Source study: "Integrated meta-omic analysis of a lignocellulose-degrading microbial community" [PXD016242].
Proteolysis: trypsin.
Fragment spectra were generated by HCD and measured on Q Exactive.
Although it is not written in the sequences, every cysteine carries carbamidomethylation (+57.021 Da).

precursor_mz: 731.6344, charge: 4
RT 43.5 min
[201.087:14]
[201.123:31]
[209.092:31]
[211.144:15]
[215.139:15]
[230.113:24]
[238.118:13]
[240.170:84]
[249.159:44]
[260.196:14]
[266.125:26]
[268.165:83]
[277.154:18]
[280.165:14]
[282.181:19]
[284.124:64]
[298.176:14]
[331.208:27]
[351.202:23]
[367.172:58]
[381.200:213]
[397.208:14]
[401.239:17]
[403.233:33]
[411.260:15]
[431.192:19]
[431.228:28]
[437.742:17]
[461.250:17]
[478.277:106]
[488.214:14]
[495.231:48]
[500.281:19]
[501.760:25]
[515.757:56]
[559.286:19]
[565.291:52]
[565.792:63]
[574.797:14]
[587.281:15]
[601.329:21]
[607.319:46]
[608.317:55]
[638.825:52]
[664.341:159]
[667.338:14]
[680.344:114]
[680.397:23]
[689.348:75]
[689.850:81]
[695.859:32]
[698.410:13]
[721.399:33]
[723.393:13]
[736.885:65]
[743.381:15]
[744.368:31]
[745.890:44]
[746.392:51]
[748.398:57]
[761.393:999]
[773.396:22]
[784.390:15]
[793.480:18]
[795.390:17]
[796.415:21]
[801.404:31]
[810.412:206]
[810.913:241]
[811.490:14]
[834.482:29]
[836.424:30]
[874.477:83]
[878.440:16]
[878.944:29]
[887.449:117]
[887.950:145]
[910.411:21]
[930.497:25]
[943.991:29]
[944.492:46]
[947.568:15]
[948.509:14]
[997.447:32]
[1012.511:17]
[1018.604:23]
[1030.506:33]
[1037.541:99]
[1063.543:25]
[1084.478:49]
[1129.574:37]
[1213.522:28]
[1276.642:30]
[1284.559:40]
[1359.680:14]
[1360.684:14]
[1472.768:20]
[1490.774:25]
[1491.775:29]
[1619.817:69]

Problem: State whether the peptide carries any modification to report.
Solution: None to report.

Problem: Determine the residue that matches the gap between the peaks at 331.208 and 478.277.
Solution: The gap equals 147.069 and corresponds to phenylalanine (F), which has a residue mass of 147.068.

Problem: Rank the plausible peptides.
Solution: TQHQLIDGHVFTIEPGIYLPGEFGVR, 99%

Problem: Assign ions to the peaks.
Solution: 211.144 -> internal-LP, 215.139 -> internal-TI, 230.113 -> b(2), 249.159 -> internal-IY-CO, 266.125 -> internal-QH, 268.165 -> internal-PGI, 277.154 -> internal-IY, 284.124 -> internal-EPG, 331.208 -> y(3), 367.172 -> b(3), 381.200 -> y(7)++, 397.208 -> internal-IEPG, 431.192 -> internal-PGEF, 431.228 -> internal-PGIY, 437.742 -> y(8)++, 461.250 -> y(4)-NH3, 478.277 -> y(4), 488.214 -> internal-PGEFG, 495.231 -> b(4), 515.757 -> b(9)++, 565.291 -> b(10)++, 565.792 -> b(10)++ 13C, 587.281 -> internal-PGEFGV, 607.319 -> y(5), 608.317 -> b(5), 638.825 -> b(11)++, 664.341 -> y(6), 680.344 -> b(12)-H2O++, 689.348 -> b(12)++, 689.850 -> b(12)++ 13C, 721.399 -> b(6), 736.885 -> b(13)-H2O++, 743.381 -> y(7)-H2O, 744.368 -> y(7)-NH3, 745.890 -> b(13)++, 746.392 -> b(13)++ 13C, 761.393 -> y(7), 801.404 -> b(14)-H2O++, 810.412 -> b(14)++, 810.913 -> b(14)++ 13C, 836.424 -> b(7), 874.477 -> y(8), 878.440 -> b(16)-H2O++, 878.944 -> b(16)-NH3++, 887.449 -> b(16)++, 887.950 -> b(16)++ 13C, 943.991 -> b(17)++, 944.492 -> b(17)++ 13C, 1030.506 -> b(9), 1037.541 -> y(9), 1129.574 -> b(10), 1276.642 -> b(11), 1359.680 -> b(12)-H2O, 1360.684 -> b(12)-H2O 13C, 1472.768 -> b(13)-H2O, 1490.774 -> b(13), 1491.775 -> b(13) 13C, 1619.817 -> b(14)
Likely interfering peptide: ISVTPISLVAESSDEENYIK [z=3] - 201.123 -> b(2), 260.196 -> y(2), 401.239 -> b(4), 698.410 -> b(7), 795.390 -> y(6), 811.490 -> b(8), 910.411 -> y(7), 997.447 -> y(8), 1084.478 -> y(9), 1213.522 -> y(10), 1284.559 -> y(11)